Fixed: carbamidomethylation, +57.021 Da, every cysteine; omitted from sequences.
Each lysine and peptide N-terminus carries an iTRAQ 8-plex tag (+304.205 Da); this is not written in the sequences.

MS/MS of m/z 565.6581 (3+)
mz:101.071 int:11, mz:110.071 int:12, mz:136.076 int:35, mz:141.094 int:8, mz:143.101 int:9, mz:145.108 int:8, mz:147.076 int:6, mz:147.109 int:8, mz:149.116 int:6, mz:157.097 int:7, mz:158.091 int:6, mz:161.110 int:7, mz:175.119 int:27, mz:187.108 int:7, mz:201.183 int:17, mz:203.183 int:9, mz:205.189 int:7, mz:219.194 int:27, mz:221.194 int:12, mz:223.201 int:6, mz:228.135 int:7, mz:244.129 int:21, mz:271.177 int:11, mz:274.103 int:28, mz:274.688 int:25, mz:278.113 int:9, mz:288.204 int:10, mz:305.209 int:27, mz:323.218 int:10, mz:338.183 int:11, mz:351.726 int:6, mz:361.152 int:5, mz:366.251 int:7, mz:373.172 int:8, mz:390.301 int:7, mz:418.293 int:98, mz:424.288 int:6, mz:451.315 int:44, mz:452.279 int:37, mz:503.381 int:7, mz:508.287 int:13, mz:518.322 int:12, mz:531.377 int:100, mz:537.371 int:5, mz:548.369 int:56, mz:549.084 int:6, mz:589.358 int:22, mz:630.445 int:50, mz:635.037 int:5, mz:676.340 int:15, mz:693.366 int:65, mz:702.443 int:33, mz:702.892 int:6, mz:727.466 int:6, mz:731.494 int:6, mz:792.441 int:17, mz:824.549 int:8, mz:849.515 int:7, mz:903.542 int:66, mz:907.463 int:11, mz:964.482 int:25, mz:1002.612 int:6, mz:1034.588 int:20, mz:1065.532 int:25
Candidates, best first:
* ILVTGDVQGGYLR (prob. 99%)
Mods: only the fixed ones | Molecular formula: C69[13C]7H127N20[15N]O22 | Mass error: -8.5 ppm | Intensity explained: 55% | Backbone bonds with an ion: 10 of 12 | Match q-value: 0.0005 | Observed mass: 1693.952 Da
Assignments:
mz:101.071 int:11 immonium Q, mz:110.071 int:12 unassigned, mz:136.076 int:35 immonium Y, mz:141.094 int:8 unassigned, mz:143.101 int:9 unassigned, mz:145.108 int:8 unassigned, mz:147.076 int:6 unassigned, mz:147.109 int:8 unassigned, mz:149.116 int:6 unassigned, mz:157.097 int:7 unassigned, mz:158.091 int:6 y1-NH3, mz:161.110 int:7 unassigned, mz:175.119 int:27 y1, mz:187.108 int:7 unassigned, mz:201.183 int:17 unassigned, mz:203.183 int:9 unassigned, mz:205.189 int:7 unassigned, mz:219.194 int:27 unassigned, mz:221.194 int:12 unassigned, mz:223.201 int:6 unassigned, mz:228.135 int:7 internal-VQ, mz:244.129 int:21 unassigned, mz:271.177 int:11 y2-NH3, mz:274.103 int:28 internal-TGD, mz:274.688 int:25 unassigned, mz:278.113 int:9 internal-GGY, mz:288.204 int:10 y2, mz:305.209 int:27 unassigned, mz:323.218 int:10 unassigned, mz:338.183 int:11 unassigned, mz:351.726 int:6 unassigned, mz:361.152 int:5 unassigned, mz:366.251 int:7 unassigned, mz:373.172 int:8 internal-VTGD, mz:390.301 int:7 a1, mz:418.293 int:98 b1, mz:424.288 int:6 unassigned, mz:451.315 int:44 unassigned, mz:452.279 int:37 unassigned, mz:503.381 int:7 a2, mz:508.287 int:13 y4, mz:518.322 int:12 unassigned, mz:531.377 int:100 b2, mz:537.371 int:5 unassigned, mz:548.369 int:56 unassigned, mz:549.084 int:6 unassigned, mz:589.358 int:22 unassigned, mz:630.445 int:50 b3, mz:635.037 int:5 unassigned, mz:676.340 int:15 y6-NH3, mz:693.366 int:65 y6, mz:702.443 int:33 unassigned, mz:702.892 int:6 unassigned, mz:727.466 int:6 unassigned, mz:731.494 int:6 b4, mz:792.441 int:17 y7, mz:824.549 int:8 unassigned, mz:849.515 int:7 unassigned, mz:903.542 int:66 b6, mz:907.463 int:11 y8, mz:964.482 int:25 y9, mz:1002.612 int:6 b7, mz:1034.588 int:20 unassigned, mz:1065.532 int:25 y10

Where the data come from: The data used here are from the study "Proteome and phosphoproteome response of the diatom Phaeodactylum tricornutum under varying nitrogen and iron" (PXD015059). The biological material was derived from Phaeodactylum tricornutum. Sample details: material: cells. The protease here was trypsin. Which instrument? LTQ Orbitrap Velos.